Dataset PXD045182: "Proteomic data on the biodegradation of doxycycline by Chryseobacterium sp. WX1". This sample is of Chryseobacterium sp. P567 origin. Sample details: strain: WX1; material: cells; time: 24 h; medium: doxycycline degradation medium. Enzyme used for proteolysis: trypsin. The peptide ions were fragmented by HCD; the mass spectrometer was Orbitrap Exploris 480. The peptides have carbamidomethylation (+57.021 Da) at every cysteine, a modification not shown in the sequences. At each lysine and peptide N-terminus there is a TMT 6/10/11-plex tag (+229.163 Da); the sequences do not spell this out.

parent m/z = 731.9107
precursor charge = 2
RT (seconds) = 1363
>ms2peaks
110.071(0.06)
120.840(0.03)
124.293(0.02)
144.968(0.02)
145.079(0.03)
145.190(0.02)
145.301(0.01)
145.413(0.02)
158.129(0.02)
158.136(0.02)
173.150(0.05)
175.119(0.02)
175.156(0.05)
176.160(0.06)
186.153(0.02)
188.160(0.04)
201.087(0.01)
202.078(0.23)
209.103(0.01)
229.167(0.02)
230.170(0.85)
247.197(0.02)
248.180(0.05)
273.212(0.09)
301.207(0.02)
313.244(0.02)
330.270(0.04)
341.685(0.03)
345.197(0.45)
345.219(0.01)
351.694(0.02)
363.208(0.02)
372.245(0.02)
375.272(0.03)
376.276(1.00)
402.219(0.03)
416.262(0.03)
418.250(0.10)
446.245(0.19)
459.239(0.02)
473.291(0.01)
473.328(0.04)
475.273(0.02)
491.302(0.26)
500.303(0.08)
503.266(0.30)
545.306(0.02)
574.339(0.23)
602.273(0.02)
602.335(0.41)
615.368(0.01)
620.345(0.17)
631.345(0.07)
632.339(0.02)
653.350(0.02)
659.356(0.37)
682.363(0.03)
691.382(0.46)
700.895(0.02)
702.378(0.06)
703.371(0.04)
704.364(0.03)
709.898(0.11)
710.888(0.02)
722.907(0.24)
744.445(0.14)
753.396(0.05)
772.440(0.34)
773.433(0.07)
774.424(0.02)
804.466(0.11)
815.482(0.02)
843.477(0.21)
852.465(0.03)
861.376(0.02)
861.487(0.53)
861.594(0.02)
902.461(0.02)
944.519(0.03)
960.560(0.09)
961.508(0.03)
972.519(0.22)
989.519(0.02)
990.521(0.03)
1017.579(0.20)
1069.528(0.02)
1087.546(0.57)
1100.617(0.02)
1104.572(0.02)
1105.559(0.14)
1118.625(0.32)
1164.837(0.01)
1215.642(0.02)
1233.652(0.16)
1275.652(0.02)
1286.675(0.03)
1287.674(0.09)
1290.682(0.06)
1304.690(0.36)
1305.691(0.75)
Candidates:
* DTGVGIAEDK: 99%
Modified residues: only the fixed ones | Explained intensity: 68% | Bond coverage: 9 of 9 | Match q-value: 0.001 | Precursor neutral mass: 1461.807 Da
Peak labels:
201.087,int AE
230.170,whole tag
345.197,b1
376.276,y1
418.250,a2
446.245,b2
473.291,y2-H2O
475.273,a3
491.302,y2
503.266,b3
574.339,a4
602.335,b4
620.345,y3
659.356,b5
691.382,y4
722.907,precursor-H2O++
744.445,a6
772.440,b6
804.466,y5
815.482,a7
843.477,b7
861.487,y6
944.519,a8
960.560,y7
972.519,b8
1017.579,y8
1069.528,b9-H2O
1087.546,b9
1100.617,y9-H2O
1118.625,y9